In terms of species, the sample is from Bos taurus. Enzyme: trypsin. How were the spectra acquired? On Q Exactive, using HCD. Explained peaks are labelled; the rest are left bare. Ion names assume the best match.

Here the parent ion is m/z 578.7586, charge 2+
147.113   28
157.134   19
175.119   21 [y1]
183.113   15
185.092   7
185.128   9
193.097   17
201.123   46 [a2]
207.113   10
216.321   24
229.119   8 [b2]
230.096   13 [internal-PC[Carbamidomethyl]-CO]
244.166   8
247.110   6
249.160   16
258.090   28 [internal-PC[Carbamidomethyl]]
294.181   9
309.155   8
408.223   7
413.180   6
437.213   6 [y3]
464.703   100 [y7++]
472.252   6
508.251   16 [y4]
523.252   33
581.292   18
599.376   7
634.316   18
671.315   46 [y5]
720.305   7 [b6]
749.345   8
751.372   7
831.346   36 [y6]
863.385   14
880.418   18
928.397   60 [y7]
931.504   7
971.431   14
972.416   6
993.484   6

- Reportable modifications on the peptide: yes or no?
  Yes, it carries carbamidomethylation on C4.

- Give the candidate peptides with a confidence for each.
  1) EVPC[Carbamidomethyl]YAFDR: very strong

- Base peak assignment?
  mz=464.703; ion=y7++; description=the last 7 residues (PCYAFDR), charge 2+